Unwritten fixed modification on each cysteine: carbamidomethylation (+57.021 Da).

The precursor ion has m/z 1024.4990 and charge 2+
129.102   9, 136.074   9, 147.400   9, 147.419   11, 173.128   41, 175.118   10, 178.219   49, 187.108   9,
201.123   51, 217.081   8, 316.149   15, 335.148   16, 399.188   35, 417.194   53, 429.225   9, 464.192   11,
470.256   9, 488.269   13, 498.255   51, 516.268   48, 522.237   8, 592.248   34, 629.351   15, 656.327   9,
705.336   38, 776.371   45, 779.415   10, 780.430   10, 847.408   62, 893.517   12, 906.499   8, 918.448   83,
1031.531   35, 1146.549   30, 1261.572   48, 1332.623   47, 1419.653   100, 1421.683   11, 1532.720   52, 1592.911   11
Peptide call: SITDVLSADDIAAALQECR, very high
Molecular formula: C84H142N24O33S
Calculated monoisotopic mass: 2046.9892 Da
Matched intensity: 83%
Cleavages seen: 16 of 18
Residues whose order the peaks leave open: S1-I2, T3-D4
Identified fragments: {"175.118": "y1", "335.148": "y2", "464.192": "y3", "592.248": "y4", "705.336": "y5", "776.371": "y6", "847.408": "y7", "918.448": "y8", "1031.531": "y9", "1146.549": "y10", "1261.572": "y11", "1332.623": "y12", "1419.653": "y13", "1532.720": "y14", "201.123": "b2", "417.194": "b4", "516.268": "b5", "629.351": "b6", "399.188": "b4-H2O", "498.255": "b5-H2O", "173.128": "a2", "488.269": "a5", "217.081": "internal-TD", "316.149": "internal-TDV"}

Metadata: Spectra were acquired by HCD fragmentation; the instrument was Orbitrap Fusion ETD. Source: synthetic peptides.